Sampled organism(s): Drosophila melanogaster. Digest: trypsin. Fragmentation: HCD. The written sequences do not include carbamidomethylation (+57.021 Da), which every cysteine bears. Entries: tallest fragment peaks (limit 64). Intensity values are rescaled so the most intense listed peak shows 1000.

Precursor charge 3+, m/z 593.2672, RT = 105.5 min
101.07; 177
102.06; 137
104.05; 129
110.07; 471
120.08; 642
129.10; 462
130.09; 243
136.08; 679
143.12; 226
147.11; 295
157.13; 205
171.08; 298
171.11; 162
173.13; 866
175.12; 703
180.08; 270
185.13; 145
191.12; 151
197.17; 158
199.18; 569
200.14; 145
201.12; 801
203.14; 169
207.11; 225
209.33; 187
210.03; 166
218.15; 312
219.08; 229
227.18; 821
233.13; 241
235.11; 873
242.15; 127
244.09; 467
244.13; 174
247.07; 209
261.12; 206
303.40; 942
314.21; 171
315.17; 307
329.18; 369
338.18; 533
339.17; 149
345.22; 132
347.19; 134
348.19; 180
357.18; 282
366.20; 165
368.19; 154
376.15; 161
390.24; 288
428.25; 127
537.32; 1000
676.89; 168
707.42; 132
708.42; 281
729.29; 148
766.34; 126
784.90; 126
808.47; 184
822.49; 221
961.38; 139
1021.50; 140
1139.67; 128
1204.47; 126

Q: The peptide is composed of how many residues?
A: The peptide is 14 residues long.

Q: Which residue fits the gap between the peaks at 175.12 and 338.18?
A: The separation is 163.06, consistent with tyrosine (Y) at residue mass 163.06.

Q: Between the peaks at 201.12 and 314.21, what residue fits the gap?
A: gap=113.09; residue=leucine or isoleucine (L/I); residue mass=113.08

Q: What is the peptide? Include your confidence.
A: SLLPYDQMTM[Oxidation]EDYR
Probability: 98%

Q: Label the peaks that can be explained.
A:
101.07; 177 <immonium Q>
102.06; 137 <immonium E>
104.05; 129 <immonium M>
110.07; 471 <unknown>
120.08; 642 <unknown>
129.10; 462 <unknown>
130.09; 243 <unknown>
136.08; 679 <immonium Y>
143.12; 226 <unknown>
147.11; 295 <unknown>
157.13; 205 <unknown>
171.08; 298 <unknown>
171.11; 162 <unknown>
173.13; 866 <a2>
175.12; 703 <y1>
180.08; 270 <unknown>
185.13; 145 <unknown>
191.12; 151 <unknown>
197.17; 158 <unknown>
199.18; 569 <unknown>
200.14; 145 <unknown>
201.12; 801 <b2>
203.14; 169 <unknown>
207.11; 225 <unknown>
209.33; 187 <unknown>
210.03; 166 <unknown>
218.15; 312 <unknown>
219.08; 229 <unknown>
227.18; 821 <unknown>
233.13; 241 <unknown>
235.11; 873 <unknown>
242.15; 127 <unknown>
244.09; 467 <unknown>
244.13; 174 <unknown>
247.07; 209 <unknown>
261.12; 206 <unknown>
303.40; 942 <unknown>
314.21; 171 <b3>
315.17; 307 <unknown>
329.18; 369 <unknown>
338.18; 533 <y2>
339.17; 149 <unknown>
345.22; 132 <unknown>
347.19; 134 <unknown>
348.19; 180 <unknown>
357.18; 282 <unknown>
366.20; 165 <unknown>
368.19; 154 <unknown>
376.15; 161 <internal PYD>
390.24; 288 <unknown>
428.25; 127 <unknown>
537.32; 1000 <unknown>
676.89; 168 <unknown>
707.42; 132 <unknown>
708.42; 281 <unknown>
729.29; 148 <y5>
766.34; 126 <y6-CH4SO>
784.90; 126 <unknown>
808.47; 184 <unknown>
822.49; 221 <unknown>
961.38; 139 <y7>
1021.50; 140 <unknown>
1139.67; 128 <unknown>
1204.47; 126 <y9>

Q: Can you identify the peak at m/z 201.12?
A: What appears at m/z 201.12 is b2, namely the first 2 residues (SL), charge 1+.

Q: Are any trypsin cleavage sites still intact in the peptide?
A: The peptide contains none.